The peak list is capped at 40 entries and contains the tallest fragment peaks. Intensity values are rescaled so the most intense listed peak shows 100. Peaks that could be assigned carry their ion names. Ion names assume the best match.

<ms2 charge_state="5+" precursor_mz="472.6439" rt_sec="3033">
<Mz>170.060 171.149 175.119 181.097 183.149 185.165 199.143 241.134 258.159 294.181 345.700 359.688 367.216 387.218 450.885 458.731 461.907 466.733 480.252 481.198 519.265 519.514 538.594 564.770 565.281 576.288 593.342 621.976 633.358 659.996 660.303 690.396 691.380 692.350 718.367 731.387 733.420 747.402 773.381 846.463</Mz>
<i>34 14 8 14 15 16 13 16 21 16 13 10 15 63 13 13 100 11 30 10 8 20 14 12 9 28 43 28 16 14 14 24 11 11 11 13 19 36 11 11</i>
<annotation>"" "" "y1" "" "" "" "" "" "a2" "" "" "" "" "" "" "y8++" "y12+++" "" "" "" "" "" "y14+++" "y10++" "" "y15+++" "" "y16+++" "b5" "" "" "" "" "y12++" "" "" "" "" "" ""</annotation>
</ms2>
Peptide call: WVPLHLDDVRPDSQERPGSR
Confidence in the match: 0.90
Modified residues: none | Calculated mass: 2358.1829 Da | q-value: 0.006 | Protein match: La ribonucleoprotein 1B (Larp1b, F6U5V1) | Residues: 284-303 | Protein's organism: Mus musculus | Measured neutral mass: 2358.183 Da

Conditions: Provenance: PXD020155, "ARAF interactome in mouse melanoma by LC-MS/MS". The sample analysed here came from Mus musculus. Sample details: strain: NRAS-mutated mouse melanoma cells; material: cultured melanoma cells; medium: HAM F-12 with 10% fetal bovine serum; extract: anti-ARAF immunoprecipitation, on-bead tryptic digest. Protease: trypsin. The instrument was Q Exactive HF-X, and the fragmentation method was HCD.